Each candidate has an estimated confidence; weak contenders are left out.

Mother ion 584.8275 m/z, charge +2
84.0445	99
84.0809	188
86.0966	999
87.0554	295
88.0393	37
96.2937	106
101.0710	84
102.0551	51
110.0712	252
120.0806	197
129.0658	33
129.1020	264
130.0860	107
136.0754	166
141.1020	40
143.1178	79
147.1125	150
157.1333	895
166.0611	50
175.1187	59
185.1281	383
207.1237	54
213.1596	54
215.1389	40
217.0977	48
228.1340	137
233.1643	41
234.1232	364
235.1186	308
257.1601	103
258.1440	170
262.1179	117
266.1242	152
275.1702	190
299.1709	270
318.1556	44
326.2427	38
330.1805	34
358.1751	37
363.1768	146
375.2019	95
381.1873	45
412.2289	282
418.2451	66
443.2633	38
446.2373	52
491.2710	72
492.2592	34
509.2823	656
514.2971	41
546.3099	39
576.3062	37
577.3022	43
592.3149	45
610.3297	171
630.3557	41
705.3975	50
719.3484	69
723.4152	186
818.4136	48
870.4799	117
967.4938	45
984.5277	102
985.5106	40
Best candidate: ALNFLTPHQK - 99%
Mods: none
Calculated mass: 1167.6400 Da
Error: +0.3 ppm
Backbone bonds with an ion: 8 of 9
Residues whose order the peaks leave open: A1-L2
Peak labels:
  84.0445 Imm-Q-NH3
  84.0809 Imm-K-NH3
  86.0966 Imm-L/I
  87.0554 Imm-N
  101.0710 Imm-Q
  110.0712 Imm-H
  120.0806 Imm-F
  129.1020 y1-H2O
  130.0860 y1-NH3
  147.1125 y1
  157.1333 a2
  185.1281 b2
  207.1237 PH-CO internal
  215.1389 LT internal
  228.1340 LN internal
  234.1232 NF-CO internal
  235.1186 PH internal
  257.1601 y2-H2O
  258.1440 y2-NH3
  262.1179 NF internal
  266.1242 HQ internal
  275.1702 y2
  299.1709 b3
  363.1768 PHQ internal
  375.2019 LNF internal
  412.2289 y3
  418.2451 a4
  446.2373 b4
  491.2710 y4-H2O
  492.2592 y4-NH3
  509.2823 y4
  576.3062 p-NH3++
  592.3149 y5-H2O
  610.3297 y5
  705.3975 y6-H2O
  723.4152 y6
  870.4799 y7
  967.4938 y8-NH3
  984.5277 y8

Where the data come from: The specimen is from Escherichia coli. Protein digestion was performed with trypsin. Data were collected with HCD fragmentation on Q Exactive.